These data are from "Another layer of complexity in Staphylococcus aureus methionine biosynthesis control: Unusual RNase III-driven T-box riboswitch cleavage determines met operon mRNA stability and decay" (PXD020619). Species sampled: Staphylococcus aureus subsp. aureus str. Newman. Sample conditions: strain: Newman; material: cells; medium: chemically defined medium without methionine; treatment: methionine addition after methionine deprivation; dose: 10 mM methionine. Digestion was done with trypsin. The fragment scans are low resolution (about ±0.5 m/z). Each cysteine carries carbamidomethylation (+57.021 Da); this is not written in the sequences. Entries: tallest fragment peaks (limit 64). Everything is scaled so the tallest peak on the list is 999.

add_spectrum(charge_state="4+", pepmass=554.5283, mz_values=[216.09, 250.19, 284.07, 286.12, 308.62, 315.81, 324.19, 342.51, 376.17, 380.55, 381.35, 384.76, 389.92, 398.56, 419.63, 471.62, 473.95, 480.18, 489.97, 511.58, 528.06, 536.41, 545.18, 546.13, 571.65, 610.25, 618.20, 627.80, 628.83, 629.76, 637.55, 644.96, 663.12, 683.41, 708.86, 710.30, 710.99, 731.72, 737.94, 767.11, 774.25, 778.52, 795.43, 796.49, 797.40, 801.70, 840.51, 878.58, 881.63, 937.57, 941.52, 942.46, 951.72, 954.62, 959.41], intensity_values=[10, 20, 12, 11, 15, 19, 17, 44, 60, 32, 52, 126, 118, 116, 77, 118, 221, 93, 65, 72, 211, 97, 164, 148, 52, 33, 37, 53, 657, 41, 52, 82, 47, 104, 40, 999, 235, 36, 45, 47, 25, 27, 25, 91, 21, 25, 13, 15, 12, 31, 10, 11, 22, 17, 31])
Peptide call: TR(+10)EGNDLYFEMSDSGVIK(+8)K(+8)
Estimated confidence: very likely
Molecular formula: C76[13C]18H149N17[15N]8O33S; Theoretical neutral mass: 2214.0837 Da; Mass error: +0.2 ppm; Measured neutral mass: 2214.084 Da; Stretches of unproven order: T1-D6, F9-E10, M11-K19
What each peak is: y11(2+) at 628.83 | y12(2+) at 710.30 | y12(3+) at 473.95 | y13(2+) at 767.11 | b6 at 683.41 | b7 at 796.49 | b7(2+) at 398.56 | b8 at 959.41 | b8(2+) at 480.18 | b10(2+) at 618.20 | b7-18 at 778.52 | b7-18(2+) at 389.92 | b9-18(2+) or b9-17(2+) at 545.18 | b7+i at 797.40